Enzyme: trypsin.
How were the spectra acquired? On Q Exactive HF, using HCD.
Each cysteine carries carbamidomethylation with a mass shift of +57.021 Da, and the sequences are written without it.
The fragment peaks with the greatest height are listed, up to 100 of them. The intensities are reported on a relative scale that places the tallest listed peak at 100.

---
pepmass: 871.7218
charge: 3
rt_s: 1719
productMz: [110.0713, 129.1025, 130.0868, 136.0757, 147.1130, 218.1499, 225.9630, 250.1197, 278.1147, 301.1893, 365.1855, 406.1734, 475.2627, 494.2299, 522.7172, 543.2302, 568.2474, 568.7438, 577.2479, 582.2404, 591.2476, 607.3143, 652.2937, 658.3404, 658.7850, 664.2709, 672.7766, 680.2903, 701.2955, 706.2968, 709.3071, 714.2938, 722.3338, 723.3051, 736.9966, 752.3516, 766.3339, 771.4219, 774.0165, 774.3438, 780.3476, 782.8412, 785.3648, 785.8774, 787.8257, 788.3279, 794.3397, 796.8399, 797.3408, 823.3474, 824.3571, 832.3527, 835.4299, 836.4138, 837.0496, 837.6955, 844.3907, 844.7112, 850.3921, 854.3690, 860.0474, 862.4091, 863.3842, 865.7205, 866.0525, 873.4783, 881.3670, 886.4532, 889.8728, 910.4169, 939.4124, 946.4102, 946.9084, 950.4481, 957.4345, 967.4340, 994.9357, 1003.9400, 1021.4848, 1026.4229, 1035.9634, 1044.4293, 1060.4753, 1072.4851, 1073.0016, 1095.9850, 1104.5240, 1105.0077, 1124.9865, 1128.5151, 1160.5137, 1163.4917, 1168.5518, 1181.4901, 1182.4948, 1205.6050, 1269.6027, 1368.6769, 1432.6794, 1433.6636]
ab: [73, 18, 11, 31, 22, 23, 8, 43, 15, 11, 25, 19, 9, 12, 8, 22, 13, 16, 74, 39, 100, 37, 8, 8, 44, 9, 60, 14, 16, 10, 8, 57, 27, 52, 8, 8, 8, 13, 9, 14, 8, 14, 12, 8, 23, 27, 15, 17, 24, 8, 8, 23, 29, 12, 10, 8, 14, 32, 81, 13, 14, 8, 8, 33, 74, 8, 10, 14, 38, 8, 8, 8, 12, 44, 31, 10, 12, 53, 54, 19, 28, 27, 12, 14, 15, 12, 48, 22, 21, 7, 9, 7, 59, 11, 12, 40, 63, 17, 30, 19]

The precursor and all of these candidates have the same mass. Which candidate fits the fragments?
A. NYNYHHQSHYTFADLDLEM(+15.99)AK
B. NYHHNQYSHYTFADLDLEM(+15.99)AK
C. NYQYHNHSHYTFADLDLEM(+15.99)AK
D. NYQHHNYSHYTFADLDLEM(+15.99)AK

Candidate D.

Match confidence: high
Identified fragments: 147.11 [y1] | 218.15 [y2] | 365.19 [y3] | 494.23 [y4] | 607.31 [y5] | 722.33 [y6] | 835.43 [y7] | 950.45 [y8] | 1021.48 [y9] | 1168.55 [y10] | 1269.60 [y11] | 1432.68 [y12] | 785.36 [y13^2+] | 910.42 [y15^2+] | 967.43 [y16^2+] | 1035.96 [y17^2+] | 278.11 [b2] | 406.17 [b3] | 543.23 [b4] | 680.29 [b5] | 794.34 [b6] | 1044.43 [b8] | 522.72 [b8^2+] | 1181.49 [b9] | 591.25 [b9^2+] | 672.78 [b10^2+] | 723.31 [b11^2+] | 796.84 [b12^2+] | 832.35 [b13^2+] | 889.87 [b14^2+] | 946.41 [b15^2+] | 1003.94 [b16^2+] | 1060.48 [b17^2+] | 1124.99 [b18^2+] | 129.10 [y1-H2O] | 130.09 [y1-NH3] | 301.19 [y3-CH4SO] | 658.34 [y6-CH4SO] | 771.42 [y7-CH4SO] | 886.45 [y8-CH4SO] | 1205.61 [y11-CH4SO] | 1368.68 [y12-CH4SO] | 1095.99 [y18-NH3^2+] | 1026.42 [b8-H2O] | 1163.49 [b9-H2O] | 582.24 [b9-H2O^2+] | 664.27 [b10-NH3^2+] | 714.29 [b11-H2O^2+] | 787.83 [b12-H2O^2+] | 788.33 [b12-NH3^2+] | 823.35 [b13-H2O^2+] | 881.37 [b14-NH3^2+] | 994.94 [b16-H2O^2+] | 250.12 [a2] | 652.29 [a5] | 766.33 [a6] | 850.39 [precursor-CH4SO^3+] | 865.72 [precursor-H2O^3+] | 866.05 [precursor-NH3^3+] | 110.07 [Imm-H] | 136.08 [Imm-Y] | 797.34 [b12^2+ isotope] | 946.91 [b15^2+ isotope] | 1182.49 [b9 isotope]